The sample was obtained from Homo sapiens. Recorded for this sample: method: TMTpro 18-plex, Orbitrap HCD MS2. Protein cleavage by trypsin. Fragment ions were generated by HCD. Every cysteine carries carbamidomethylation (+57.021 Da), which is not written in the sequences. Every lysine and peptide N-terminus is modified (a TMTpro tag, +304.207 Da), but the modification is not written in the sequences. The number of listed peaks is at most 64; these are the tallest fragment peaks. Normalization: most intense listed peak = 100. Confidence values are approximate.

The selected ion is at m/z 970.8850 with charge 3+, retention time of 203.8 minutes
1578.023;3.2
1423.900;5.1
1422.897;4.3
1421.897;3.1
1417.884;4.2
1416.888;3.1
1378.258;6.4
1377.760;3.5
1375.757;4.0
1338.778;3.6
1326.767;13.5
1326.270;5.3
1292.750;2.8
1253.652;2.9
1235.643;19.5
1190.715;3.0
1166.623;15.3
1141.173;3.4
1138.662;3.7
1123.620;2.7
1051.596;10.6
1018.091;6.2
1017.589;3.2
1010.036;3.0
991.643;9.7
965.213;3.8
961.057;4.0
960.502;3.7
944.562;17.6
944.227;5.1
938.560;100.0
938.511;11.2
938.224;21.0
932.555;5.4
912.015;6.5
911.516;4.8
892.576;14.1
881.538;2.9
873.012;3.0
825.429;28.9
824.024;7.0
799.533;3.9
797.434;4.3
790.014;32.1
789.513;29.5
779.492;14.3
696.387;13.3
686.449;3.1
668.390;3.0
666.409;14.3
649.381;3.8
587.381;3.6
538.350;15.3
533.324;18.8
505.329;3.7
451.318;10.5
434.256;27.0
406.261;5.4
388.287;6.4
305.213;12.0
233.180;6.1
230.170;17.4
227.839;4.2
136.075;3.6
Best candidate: EVYELLDS(ph)PGKVLLQSK
Assignment confidence: confident, 99%
Runners-up: n/a
Mods: phosphorylation on S8
Explained intensity: 62%
Bonds covered: 14 of 16
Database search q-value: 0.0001
Protein's organism: Homo sapiens
Measured neutral mass: 2909.633 Da
Identified fragments:
- 136.075: immonium Y
- 305.213: tag ion
- 406.261: a1
- 434.256: b1
- 451.318: y1
- 505.329: a2
- 533.324: b2
- 538.350: y2
- 587.381: int. PGK
- 649.381: y3-NH3
- 666.409: y3
- 668.390: a3
- 686.449: int. PGKV
- 696.387: b3
- 779.492: y4
- 789.513: y9++
- 790.014: y9++ 13C
- 797.434: a4
- 799.533: int. PGKVL
- 824.024: y10-H3PO4++
- 825.429: b4
- 873.012: y10++
- 881.538: y11-H3PO4++
- 892.576: y5
- 911.516: b11-H3PO4++
- 912.015: b11-H3PO4++ 13C
- 938.224: precursor-H3PO4+++
- 938.511: b5
- 960.502: b11++
- 965.213: precursor-NH3+++
- 991.643: y6
- 1010.036: b12++
- 1017.589: b13-H3PO4++
- 1018.091: b13-H3PO4++ 13C
- 1051.596: b6
- 1166.623: b7
- 1235.643: b8-H3PO4
- 1578.023: y9